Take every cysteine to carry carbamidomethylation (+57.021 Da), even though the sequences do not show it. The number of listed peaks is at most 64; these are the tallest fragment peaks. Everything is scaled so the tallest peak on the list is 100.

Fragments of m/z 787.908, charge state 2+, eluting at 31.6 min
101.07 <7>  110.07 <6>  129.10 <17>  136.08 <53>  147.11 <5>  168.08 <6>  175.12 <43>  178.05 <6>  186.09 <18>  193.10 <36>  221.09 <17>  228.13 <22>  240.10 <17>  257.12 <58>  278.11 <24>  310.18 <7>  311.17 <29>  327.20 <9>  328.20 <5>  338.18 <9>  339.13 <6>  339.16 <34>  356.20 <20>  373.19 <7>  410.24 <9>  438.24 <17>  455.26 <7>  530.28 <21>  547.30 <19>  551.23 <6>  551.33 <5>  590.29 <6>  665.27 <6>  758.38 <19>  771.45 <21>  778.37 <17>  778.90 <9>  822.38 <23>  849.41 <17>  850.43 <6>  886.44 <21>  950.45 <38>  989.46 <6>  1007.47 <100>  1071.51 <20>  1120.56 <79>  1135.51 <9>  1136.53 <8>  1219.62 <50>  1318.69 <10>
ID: QGAVVIGTATSASGAER (99%)
Mods: none | Observed mass: 1573.801 Da
Ion assignments: {"101.07": "a1", "168.08": "b2-H2O", "175.12": "y1", "186.09": "b2", "228.13": "int(GAV)", "240.10": "b3-NH3", "257.12": "b3", "327.20": "int(GAVV)", "328.20": "a4", "338.18": "b4-H2O", "339.16": "b4-NH3", "356.20": "b4", "438.24": "b5-NH3", "455.26": "b5", "551.33": "b6-NH3", "590.29": "y6", "778.37": "y8", "778.90": "p-H2O 2+", "849.41": "y9", "950.45": "y10", "989.46": "y11-H2O", "1007.47": "y11", "1120.56": "y12", "1219.62": "y13", "1318.69": "y14"}

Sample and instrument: Enzyme used for proteolysis: trypsin. Note that the data were acquired on Q Exactive HF with HCD fragmentation.